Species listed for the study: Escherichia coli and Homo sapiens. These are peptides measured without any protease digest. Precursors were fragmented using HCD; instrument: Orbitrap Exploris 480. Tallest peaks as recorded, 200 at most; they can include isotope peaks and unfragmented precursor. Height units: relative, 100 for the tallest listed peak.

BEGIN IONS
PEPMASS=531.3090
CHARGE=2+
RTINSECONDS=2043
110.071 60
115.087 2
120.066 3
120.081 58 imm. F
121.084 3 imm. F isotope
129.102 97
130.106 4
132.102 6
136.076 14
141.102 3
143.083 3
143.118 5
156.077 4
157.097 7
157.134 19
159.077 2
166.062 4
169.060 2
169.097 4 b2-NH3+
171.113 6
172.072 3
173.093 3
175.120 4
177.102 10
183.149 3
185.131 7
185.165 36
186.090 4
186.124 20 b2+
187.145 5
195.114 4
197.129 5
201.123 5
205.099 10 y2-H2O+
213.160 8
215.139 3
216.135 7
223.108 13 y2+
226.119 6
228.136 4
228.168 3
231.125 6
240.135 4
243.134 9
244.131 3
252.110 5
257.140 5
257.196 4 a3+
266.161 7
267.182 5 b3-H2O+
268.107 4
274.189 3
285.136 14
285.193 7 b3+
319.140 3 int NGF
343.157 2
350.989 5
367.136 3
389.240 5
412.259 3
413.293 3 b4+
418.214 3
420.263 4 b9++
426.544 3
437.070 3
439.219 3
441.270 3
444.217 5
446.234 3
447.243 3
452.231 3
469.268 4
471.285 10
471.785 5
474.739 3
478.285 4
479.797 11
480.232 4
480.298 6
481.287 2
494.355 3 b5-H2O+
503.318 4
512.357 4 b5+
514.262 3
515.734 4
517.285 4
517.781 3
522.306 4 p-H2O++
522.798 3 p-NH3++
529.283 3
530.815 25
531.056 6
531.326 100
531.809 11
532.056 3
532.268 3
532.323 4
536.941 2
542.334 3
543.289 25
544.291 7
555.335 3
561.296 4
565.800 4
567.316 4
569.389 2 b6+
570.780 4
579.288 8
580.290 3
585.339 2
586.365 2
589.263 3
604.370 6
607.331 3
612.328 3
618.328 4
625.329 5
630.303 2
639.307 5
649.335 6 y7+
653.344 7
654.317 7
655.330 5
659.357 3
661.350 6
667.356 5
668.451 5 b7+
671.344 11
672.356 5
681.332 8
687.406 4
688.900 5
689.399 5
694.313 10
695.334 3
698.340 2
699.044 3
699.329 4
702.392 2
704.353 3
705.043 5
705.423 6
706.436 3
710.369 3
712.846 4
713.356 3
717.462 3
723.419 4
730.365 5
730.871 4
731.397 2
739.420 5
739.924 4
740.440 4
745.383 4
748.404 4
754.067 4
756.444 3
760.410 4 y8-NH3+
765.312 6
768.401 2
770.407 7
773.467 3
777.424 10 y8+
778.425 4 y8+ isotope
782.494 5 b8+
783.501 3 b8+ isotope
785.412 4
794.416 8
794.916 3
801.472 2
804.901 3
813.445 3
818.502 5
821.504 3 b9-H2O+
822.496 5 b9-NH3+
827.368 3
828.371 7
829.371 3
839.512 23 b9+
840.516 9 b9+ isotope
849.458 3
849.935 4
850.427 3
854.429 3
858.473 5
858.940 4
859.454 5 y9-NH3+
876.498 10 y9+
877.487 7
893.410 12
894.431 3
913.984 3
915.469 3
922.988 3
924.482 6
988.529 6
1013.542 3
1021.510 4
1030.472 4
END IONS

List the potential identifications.
1) GKVKVGVNGFG - 0.99

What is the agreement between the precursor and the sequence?
Error in ppm: +0.5 (calculated m/z 531.3087).

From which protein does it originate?
Glyceraldehyde-3-phosphate dehydrogenase (GAPDH, P04406, Homo sapiens), residues 2 to 12.